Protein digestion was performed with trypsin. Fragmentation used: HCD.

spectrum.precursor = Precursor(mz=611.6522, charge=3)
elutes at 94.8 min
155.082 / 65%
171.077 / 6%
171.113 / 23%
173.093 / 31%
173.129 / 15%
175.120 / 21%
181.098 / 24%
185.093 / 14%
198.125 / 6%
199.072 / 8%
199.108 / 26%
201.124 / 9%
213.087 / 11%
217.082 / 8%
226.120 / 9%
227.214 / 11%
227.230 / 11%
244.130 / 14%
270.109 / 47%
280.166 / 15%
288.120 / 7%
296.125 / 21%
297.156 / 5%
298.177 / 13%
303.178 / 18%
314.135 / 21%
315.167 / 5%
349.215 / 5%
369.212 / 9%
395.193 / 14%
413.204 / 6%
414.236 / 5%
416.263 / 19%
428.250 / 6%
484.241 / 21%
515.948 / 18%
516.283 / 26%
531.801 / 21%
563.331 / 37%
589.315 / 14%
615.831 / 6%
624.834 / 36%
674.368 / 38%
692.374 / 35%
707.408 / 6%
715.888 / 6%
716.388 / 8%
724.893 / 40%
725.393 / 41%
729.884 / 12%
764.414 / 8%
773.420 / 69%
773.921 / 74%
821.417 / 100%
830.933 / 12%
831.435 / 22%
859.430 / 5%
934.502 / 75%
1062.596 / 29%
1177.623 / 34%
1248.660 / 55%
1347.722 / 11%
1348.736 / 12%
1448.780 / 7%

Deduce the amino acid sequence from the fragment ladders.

At charge 3+, a precursor m/z of 611.6522 gives a neutral mass of 1831.935 Da.

The y series goes from the C-terminus, and its starting value is water plus a proton (19.018):
y1 175.120: +156.102 = R
y2 303.178: +128.058 = Q
y3 416.263: +113.085 = L/I
y4 563.331: +147.068 = F
y5 692.374: +129.043 = E
y6 821.417: +129.043 = E
y7 934.502: +113.085 = L/I
y8 1062.596: +128.094 = K
y9 1177.623: +115.027 = D
y10 1248.660: +71.037 = A
y11 1347.722: +99.062 = V
y12 1448.780: +101.058 = T
End of the y ladder to MH+: 384.16 = a gap that this step does not resolve

Stepping through the b ions from the N-terminus, beginning from a proton (1.007):
b2 173.093: +172.086 = a gap, perhaps A + T
b3 288.120: +115.027 = D

Across the two ladders, b 288.120 to the complement of y 1448.780: 97.05 = P

These steps get as far as [172.086]DPTVADKLEEFLQR, leaving the gaps open. Any L could be I.

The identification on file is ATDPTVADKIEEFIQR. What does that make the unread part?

- AT: calculated 172.085, observed 172.086
Peptide mass: 1831.932 Da (calculated).

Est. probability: 99%
Identified fragments:
175.120 → y1
303.178 → y2
416.263 → y3
563.331 → y4
692.374 → y5
821.417 → y6
934.502 → y7
1062.596 → y8
531.801 → y8++
1177.623 → y9
589.315 → y9++
1248.660 → y10
624.834 → y10++
1347.722 → y11
674.368 → y11++
1448.780 → y12
724.893 → y12++
773.420 → y13++
515.948 → y13+++
830.933 → y14++
173.093 → b2
288.120 → b3
615.831 → y10-H2O++
715.888 → y12-H2O++
764.414 → y13-H2O++
155.082 → b2-H2O
270.109 → b3-H2O
171.113 → VA internal
173.129 → TV-CO internal
181.098 → PT-H2O internal
185.093 → DP-CO internal
199.072 → TD-H2O internal
199.108 → PT internal
201.124 → TV internal
213.087 → DP internal
217.082 → TD internal
244.130 → DK internal
280.166 → PTV-H2O internal
296.125 → TDP-H2O internal
298.177 → PTV internal
314.135 → TDP internal
315.167 → ADK internal
369.212 → PTVA internal
413.204 → DPTV internal
414.236 → VADK internal
428.250 → ADKI internal
484.241 → PTVAD internal
516.283 → y13+++ isotope
716.388 → y12-H2O++ isotope
725.393 → y12++ isotope
773.921 → y13++ isotope
831.435 → y14++ isotope
1348.736 → y11 isotope